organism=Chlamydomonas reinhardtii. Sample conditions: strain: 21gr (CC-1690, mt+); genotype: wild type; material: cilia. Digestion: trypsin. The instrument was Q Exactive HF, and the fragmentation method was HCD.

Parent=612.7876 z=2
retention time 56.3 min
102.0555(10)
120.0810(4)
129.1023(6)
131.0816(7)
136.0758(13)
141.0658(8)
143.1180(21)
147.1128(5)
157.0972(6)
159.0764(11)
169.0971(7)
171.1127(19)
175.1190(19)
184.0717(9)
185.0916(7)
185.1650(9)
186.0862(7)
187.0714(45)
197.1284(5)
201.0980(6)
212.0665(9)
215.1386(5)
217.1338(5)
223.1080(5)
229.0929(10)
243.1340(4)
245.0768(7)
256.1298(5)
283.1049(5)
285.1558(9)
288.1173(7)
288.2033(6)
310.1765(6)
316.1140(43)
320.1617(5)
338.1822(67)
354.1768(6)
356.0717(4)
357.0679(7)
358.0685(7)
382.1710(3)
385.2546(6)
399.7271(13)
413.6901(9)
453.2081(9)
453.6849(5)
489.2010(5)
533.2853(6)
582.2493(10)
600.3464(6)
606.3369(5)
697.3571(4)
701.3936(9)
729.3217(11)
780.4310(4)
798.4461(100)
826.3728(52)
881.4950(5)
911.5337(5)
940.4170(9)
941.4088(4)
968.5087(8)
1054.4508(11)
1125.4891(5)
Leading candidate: VANNPFEDYR
Confidence in the match: confident
Modifications: none
Elemental formula: C54H77N15O18
Theoretical neutral mass: 1223.5571 Da
Error: +2.9 ppm
Taxon: Chlamydomonas reinhardtii
Residues the ladder does not order: none
Peak identities: 102.0555 Imm-E; 120.0810 Imm-F; 136.0758 Imm-Y; 143.1180 a2; 171.1127 b2; 175.1190 y1; 285.1558 b3; 338.1822 y2; 382.1710 b4-NH3; 413.6901 y6^2; 453.2081 y3; 489.2010 int(PFED); 582.2493 y4; 729.3217 y5; 826.3728 y6; 940.4170 y7; 1054.4508 y8; 1125.4891 y9